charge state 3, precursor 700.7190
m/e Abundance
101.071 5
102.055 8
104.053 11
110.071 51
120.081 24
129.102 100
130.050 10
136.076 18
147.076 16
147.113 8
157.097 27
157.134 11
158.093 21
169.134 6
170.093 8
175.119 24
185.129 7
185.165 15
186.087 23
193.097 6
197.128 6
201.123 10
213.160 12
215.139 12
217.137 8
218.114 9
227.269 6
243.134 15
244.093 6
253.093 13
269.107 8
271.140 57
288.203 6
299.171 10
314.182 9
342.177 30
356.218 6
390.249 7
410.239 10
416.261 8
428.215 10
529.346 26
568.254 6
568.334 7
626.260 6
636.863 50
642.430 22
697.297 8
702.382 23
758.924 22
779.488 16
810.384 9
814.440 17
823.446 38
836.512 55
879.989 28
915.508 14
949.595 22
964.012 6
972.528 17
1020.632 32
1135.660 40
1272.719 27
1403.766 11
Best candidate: GVNAIELMHDAIGHILQLR
Conf.: 0.99
Modifications: none
Molecular formula: C92H154N28O26S
Precursor error: +2.0 ppm
Explained intensity: 82%
Cleavages seen: 17 of 18
Measured neutral mass: 2099.135 Da
Peak labels: 129.10 (a2) | 271.14 (b3) | 836.51 (y7) | 110.07 (Imm-H) | 636.86 (y11^2) | 1135.66 (y10) | 823.45 (y14^2) | 1020.63 (y9) | 342.18 (b4) | 879.99 (y15^2) | 1272.72 (y11) | 157.10 (b2) | 529.35 (y4) | 175.12 (y1) | 702.38 (y12^2) | 186.09 (NA internal) | 642.43 (y5) | 758.92 (y13^2) | 949.60 (y8) | 158.09 (y1-NH3) | 972.53 (y17^2) | 814.44 (y14-H2O^2) | 779.49 (y6) | 243.13 (IE internal) | 915.51 (y16^2) | 253.09 (HD internal) | 215.14 (IE-CO internal) | 1403.77 (y12) | 157.13 (AI-CO internal) | 104.05 (Imm-M) | 299.17 (NAI internal) | 428.22 (NAIE internal) | 314.18 (a4) | 269.11 (MH internal) | 416.26 (y3) | 102.06 (Imm-E) | 390.25 (y6^2) | 185.13 (AI internal) | 568.33 (y10^2) | 356.22 (IEL internal) | 288.20 (y2) | 964.01 (y17-NH3^2) | 101.07 (Imm-Q)

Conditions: The protease here was trypsin. Fragment ions were generated by HCD.